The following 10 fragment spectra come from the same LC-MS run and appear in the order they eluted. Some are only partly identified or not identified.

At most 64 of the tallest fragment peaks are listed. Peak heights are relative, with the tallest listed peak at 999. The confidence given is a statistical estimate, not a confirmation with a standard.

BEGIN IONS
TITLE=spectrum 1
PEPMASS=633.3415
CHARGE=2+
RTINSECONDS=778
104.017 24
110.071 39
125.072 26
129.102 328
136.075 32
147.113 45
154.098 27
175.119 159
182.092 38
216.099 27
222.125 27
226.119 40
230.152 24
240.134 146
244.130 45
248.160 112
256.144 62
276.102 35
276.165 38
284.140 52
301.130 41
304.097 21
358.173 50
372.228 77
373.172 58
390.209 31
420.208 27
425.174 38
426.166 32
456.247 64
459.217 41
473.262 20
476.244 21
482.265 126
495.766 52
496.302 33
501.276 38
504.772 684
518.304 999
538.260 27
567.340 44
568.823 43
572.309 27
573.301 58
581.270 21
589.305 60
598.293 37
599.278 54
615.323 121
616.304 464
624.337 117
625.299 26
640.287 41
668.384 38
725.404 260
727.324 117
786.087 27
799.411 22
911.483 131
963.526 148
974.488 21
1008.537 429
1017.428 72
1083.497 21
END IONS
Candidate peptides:
- EKPWGTAHALR	0.99
PTMs: none
Theoretical neutral mass: 1264.6677 Da
Error: +0.6 ppm
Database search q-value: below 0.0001
Peak identities: 110.071 is immonium H; 175.119 is y1+; 230.152 is a2+; 240.134 is b2-H2O+; 456.247 is y8++; 495.766 is y9-H2O++; 496.302 is y4+; 504.772 is y9++; 567.340 is y5+; 568.823 is y10++; 581.270 is b5-NH3+; 598.293 is b5+; 624.337 is p-H2O++; 668.384 is y6+; 725.404 is y7+; 911.483 is y8+; 1008.537 is y9+

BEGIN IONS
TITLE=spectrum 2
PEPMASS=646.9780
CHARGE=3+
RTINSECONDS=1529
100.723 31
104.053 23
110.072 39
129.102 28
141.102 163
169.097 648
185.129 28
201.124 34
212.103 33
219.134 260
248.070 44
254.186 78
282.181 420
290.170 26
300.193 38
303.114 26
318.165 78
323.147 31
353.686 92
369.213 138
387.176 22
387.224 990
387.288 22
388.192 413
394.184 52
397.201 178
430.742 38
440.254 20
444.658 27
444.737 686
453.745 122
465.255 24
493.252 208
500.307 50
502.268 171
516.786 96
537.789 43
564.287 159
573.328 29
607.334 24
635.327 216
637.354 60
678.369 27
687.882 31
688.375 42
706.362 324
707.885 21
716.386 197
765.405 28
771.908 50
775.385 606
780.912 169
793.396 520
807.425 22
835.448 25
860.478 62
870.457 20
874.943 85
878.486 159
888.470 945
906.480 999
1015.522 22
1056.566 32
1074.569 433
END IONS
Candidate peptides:
- SCGMEGTQLPSTTAFRPR	0.90
PTMs: none
Theoretical neutral mass: 1937.9088 Da
Error: +1.8 ppm
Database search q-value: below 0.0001
Peak identities: 104.053 is immonium M; 248.070 is b3+; 516.786 is y9++; 573.328 is y10++; 637.354 is y11++; 687.882 is y12++; 707.885 is y13-NH3++; 716.386 is y13++; 771.908 is y14-H2O++; 780.912 is y14++; 874.943 is y16++; 1015.522 is y9-NH3+
Probably co-isolated: HGQAVAAASLPALS, 2+, precursor 646.85. Ions: 219.134 is y2+; 290.170 is y3+; 323.147 is b3+; 387.224 is y4+; 394.184 is b4+; 493.252 is b5+; 500.307 is y5+; 564.287 is b6+; 635.327 is b7+; 706.362 is b8+; 793.396 is b9+; 906.480 is b10+; 1074.569 is b12+

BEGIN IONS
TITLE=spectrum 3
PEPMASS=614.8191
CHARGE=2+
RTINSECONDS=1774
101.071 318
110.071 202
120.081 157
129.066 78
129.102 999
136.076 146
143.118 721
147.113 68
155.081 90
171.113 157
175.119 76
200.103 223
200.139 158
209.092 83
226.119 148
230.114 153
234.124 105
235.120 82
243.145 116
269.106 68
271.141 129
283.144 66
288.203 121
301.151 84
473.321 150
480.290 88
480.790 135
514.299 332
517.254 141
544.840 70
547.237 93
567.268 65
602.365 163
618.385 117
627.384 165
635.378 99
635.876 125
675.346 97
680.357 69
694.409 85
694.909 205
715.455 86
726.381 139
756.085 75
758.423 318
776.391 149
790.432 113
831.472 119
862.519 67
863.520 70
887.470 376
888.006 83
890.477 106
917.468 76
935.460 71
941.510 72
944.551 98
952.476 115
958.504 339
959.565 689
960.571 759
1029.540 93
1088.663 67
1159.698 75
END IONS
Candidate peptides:
- AGAAAEMLPELR	0.90
PTMs: none
Theoretical neutral mass: 1227.6282 Da
Error: -3.7 ppm
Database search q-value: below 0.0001
Peak identities: 101.071 is a2+; 129.066 is b2+; 175.119 is y1+; 200.103 is b3+; 243.145 is a4+; 271.141 is b4+; 288.203 is y2+; 514.299 is y4+; 627.384 is y5+; 758.423 is y6+; 887.470 is y7+; 958.504 is y8+; 1029.540 is y9+

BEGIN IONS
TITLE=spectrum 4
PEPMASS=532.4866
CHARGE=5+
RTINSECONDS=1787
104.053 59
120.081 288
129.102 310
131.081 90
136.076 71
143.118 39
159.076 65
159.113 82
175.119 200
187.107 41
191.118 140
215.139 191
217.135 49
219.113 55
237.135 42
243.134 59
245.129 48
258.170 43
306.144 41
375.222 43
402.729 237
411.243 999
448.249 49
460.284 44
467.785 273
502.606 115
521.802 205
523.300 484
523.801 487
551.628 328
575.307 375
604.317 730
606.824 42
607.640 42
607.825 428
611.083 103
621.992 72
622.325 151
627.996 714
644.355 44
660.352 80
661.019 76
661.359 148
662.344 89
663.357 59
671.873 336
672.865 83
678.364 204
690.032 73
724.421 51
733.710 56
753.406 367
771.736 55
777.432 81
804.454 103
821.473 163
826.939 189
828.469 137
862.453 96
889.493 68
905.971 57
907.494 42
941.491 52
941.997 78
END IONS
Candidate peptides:
- AFKIMSVASAFYKGDKNRPMLQR	0.99
PTMs: none
Theoretical neutral mass: 2657.3934 Da
Error: +1.2 ppm
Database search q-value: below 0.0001
Peak identities: 104.053 is immonium M; 120.081 is immonium F; 131.081 is int AS-CO; 136.076 is immonium Y; 159.076 is int AS; 159.113 is int SV-CO; 175.119 is y1+; 187.107 is int SV; 191.118 is a2+; 219.113 is b2+; 306.144 is int SAF; 448.249 is y11+++; 502.606 is y12+++; 521.802 is y8++; 551.628 is y13+++; 575.307 is y14+++; 604.317 is y15+++; 607.825 is y10++; 627.996 is y16+++; 644.355 is y5+; 660.352 is b6-H2O+; 661.019 is y17+++; 661.359 is y17+++ isotope; 663.357 is y11-NH3++; 671.873 is y11++; 678.364 is b6+; 690.032 is y18+++; 733.710 is y19+++; 753.406 is y12++; 777.432 is b7+; 826.939 is y13++; 862.453 is y14++; 905.971 is y15++; 941.491 is y16++; 941.997 is y16++ isotope

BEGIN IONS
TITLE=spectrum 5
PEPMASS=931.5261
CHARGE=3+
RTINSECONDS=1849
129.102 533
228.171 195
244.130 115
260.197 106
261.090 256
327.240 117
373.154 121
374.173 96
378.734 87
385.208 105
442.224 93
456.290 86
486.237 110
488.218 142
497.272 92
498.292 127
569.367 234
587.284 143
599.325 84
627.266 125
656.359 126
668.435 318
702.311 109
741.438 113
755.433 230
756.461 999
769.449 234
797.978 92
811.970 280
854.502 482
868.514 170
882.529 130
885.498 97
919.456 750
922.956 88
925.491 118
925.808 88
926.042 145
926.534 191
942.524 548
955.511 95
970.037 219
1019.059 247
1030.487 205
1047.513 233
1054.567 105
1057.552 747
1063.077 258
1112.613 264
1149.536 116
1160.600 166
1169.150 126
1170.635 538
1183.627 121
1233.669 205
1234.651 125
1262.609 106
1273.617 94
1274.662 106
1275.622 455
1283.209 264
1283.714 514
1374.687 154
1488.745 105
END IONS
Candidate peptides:
- VKVEIVGEPEKTSLLLDGEPAGTAVLK	0.99
PTMs: none
Theoretical neutral mass: 2791.5583 Da
Error: -0.6 ppm
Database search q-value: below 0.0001
Peak identities: 129.102 is y1-H2O+; 228.171 is b2+; 260.197 is y2+; 327.240 is b3+; 378.734 is y8++; 456.290 is b4+; 497.272 is int PAGTAV; 569.367 is b5+; 656.359 is int PEKTSL; 668.435 is b6+; 755.433 is b14++; 756.461 is y8+; 811.970 is b15++; 854.502 is b8+; 868.514 is b16++; 885.498 is y9+; 925.491 is y10-NH3+; 926.042 is b17++; 942.524 is y10+; 970.037 is y19++; 1019.059 is b19++; 1054.567 is y21-NH3++; 1057.552 is y11+; 1063.077 is y21++; 1112.613 is y22++; 1169.150 is y23++; 1170.635 is y12+; 1233.669 is y24++; 1283.209 is y25++; 1283.714 is y13+

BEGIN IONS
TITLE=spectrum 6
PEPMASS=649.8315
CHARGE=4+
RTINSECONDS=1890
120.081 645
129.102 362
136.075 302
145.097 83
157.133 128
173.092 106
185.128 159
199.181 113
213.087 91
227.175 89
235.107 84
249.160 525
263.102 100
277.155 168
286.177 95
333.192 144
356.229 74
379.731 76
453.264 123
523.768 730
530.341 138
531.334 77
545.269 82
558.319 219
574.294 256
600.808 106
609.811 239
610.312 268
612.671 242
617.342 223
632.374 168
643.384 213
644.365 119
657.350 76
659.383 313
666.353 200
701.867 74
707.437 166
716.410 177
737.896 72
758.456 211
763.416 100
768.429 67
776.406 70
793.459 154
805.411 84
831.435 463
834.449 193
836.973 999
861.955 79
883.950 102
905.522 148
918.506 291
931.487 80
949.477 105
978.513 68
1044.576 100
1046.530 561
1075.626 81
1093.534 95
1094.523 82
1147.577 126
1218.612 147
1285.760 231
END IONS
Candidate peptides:
- KVQGGFVDFDTAIATPDAMTEVRK	0.99
PTMs: none
Theoretical neutral mass: 2595.3003 Da
Error: -1.3 ppm
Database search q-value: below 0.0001
Peak identities: 120.081 is immonium F; 129.102 is y1-H2O+; 286.177 is int TAI; 356.229 is b3+; 523.768 is y9++; 574.294 is y10++; 600.808 is y11-H2O++; 609.811 is y11++; 610.312 is y11++ isotope; 617.342 is b6+; 632.374 is y5+; 657.350 is y12-H2O++; 666.353 is y12++; 701.867 is y13++; 716.410 is b7+; 763.416 is y6+; 831.435 is b8+; 834.449 is y7+; 949.477 is y8+; 978.513 is b9+; 1046.530 is y9+; 1093.534 is b10+; 1147.577 is y10+; 1218.612 is y11+
Probably co-isolated: LYSGDKPLGLFVEKLNR, 3+, precursor 650.37. Ions: 277.155 is b2+; 530.341 is y4+; 659.383 is y5+; 758.456 is y6+; 905.522 is y7+; 931.487 is b9+; 1044.576 is b10+; 1075.626 is y9+; 1285.760 is y11+

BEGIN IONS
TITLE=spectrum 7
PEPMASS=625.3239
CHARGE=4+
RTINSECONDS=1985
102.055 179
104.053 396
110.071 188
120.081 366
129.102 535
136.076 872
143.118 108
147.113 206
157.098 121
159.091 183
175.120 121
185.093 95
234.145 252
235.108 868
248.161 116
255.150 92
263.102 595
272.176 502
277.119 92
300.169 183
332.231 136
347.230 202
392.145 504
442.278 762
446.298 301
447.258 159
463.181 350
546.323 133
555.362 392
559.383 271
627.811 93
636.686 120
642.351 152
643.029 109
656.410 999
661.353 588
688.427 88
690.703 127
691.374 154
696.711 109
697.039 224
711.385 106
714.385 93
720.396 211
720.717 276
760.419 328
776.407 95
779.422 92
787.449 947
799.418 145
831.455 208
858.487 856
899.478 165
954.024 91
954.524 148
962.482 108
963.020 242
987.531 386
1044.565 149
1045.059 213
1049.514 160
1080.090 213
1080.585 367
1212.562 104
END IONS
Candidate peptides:
- WIWSKDKFDAAYANNEIVISK	0.90
PTMs: none
Theoretical neutral mass: 2497.2642 Da
Error: +0.9 ppm
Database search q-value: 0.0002
Peak identities: 102.055 is immonium E; 120.081 is immonium F; 129.102 is y1-H2O+; 136.076 is immonium Y; 147.113 is y1+; 159.091 is immonium W; 234.145 is y2+; 272.176 is a2+; 300.169 is b2+; 347.230 is y3+; 446.298 is y4+; 559.383 is y5+; 688.427 is y6+; 899.478 is y8-NH3+
Probably co-isolated: SPESLKEFLKNRPSPLTYAMAVDVDGKK, 5+, precursor 624.94. Ions: 185.093 is b2+; 332.231 is y3+; 447.258 is y4+; 546.323 is y5+; 642.351 is b6+; 661.353 is y6+; 760.419 is y7+; 831.455 is y8+

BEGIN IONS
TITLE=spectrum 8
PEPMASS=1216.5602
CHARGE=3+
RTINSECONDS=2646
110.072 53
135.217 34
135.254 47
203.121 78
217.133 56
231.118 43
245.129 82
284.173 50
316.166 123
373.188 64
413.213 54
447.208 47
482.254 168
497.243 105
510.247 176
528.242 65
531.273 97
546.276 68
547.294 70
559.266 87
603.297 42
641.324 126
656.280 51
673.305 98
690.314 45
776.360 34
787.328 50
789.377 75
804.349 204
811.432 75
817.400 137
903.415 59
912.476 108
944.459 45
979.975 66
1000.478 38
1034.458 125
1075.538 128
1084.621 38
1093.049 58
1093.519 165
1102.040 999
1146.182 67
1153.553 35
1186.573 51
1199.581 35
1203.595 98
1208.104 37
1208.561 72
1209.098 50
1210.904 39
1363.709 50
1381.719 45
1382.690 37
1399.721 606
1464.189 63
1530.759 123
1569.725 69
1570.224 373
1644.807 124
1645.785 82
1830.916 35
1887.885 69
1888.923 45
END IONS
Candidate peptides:
- VLCGHPDYEVTEGEAWLDGQNLLDMSIDERSR	0.60
Peak identities: 110.072 is immonium H; 245.129 is y2-NH3+; 316.166 is b3+; 373.188 is b4+; 482.254 is a5+; 497.243 is y8++; 510.247 is b5+; 547.294 is y4+; 817.400 is y14++; 1203.595 is y10-H2O+; 1208.561 is y21-H2O++; 1210.904 is p-NH3+++; 1569.725 is y27++
Probably co-isolated: MVPFAGWNMPVQYTGILDEHK, 2+, precursor 1217.09. Ions: 231.118 is b2+; 284.173 is y2+; 413.213 is y3+; 528.242 is y4+; 546.276 is b5+; 603.297 is b6+; 641.324 is y5+; 789.377 is b7+; 811.432 is y7+; 903.415 is b8+; 912.476 is y8+; 1034.458 is b9+; 1075.538 is y9+; 1399.721 is y12+; 1530.759 is y13+; 1644.807 is y14+

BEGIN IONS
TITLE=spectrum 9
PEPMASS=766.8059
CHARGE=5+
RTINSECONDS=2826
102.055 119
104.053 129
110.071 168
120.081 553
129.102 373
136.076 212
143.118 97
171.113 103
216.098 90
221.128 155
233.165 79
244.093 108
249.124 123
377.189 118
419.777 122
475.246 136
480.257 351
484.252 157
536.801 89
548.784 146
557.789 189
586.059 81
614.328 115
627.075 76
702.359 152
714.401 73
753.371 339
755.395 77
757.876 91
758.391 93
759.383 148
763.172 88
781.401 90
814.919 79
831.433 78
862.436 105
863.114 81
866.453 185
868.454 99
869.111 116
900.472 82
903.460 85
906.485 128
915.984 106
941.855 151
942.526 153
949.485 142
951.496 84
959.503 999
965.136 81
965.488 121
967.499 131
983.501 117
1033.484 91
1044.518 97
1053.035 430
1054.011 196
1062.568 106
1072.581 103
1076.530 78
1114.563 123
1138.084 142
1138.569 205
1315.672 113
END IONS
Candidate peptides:
- KHQDMLITFLNTLGIPHDGNGIVNELPETLDKEK	0.90
PTMs: none
Theoretical neutral mass: 3828.9720 Da
Error: +5.5 ppm
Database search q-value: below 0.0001
Peak identities: 102.055 is immonium E; 104.053 is immonium M; 110.071 is immonium H; 120.081 is immonium F; 129.102 is y1-H2O+; 143.118 is int LG-CO; 171.113 is int LG; 216.098 is int NT; 221.128 is int TF-CO; 244.093 is int QD; 249.124 is int TF; 377.189 is b6++; 475.246 is b8-H2O++; 480.257 is y8++; 484.252 is b8++; 536.801 is y9++; 548.784 is b9-H2O++; 557.789 is b9++; 614.328 is b10++; 702.359 is y19+++; 753.371 is b6+; 862.436 is y7+; 866.453 is b7+; 868.454 is y24+++; 949.485 is b8-H2O+; 959.503 is y8+; 967.499 is b8+; 1044.518 is y19-NH3++; 1053.035 is y19++; 1072.581 is y9+; 1114.563 is b9+; 1138.084 is y21++; 1315.672 is y11+

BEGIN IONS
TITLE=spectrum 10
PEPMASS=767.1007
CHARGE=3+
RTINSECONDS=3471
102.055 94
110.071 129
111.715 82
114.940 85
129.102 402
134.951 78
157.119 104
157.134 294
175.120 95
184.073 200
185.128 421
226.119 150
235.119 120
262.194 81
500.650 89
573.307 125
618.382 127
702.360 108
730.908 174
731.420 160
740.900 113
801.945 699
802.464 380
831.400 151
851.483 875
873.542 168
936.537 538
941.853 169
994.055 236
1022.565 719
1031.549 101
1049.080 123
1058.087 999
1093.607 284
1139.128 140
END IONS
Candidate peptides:
- LAAGDGLVAAVERGLEFIASAIR	0.90
PTMs: none
Theoretical neutral mass: 2298.2696 Da
Error: +4.6 ppm
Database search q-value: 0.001
Peak identities: 102.055 is immonium E; 157.134 is a2+; 175.120 is y1+; 185.128 is b2+; 730.908 is y13++; 801.945 is y15++; 851.483 is y16++; 936.537 is y18++; 994.055 is y19++; 1022.565 is y20++; 1049.080 is y21-H2O++; 1058.087 is y21++; 1093.607 is y22++

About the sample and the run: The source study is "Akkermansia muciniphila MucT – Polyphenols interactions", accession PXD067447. Derived from Akkermansia muciniphila ATCC BAA-835. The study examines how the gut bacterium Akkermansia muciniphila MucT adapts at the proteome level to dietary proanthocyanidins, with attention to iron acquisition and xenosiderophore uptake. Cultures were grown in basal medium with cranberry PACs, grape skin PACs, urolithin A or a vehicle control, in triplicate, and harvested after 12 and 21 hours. Sample details: strain: MucT (ATCC BAA-835); material: cells; medium: basal medium; treatment: vehicle control; time: 12 h. Peptides were produced with trypsin as the protease. Instrument: Orbitrap Exploris 480, HCD.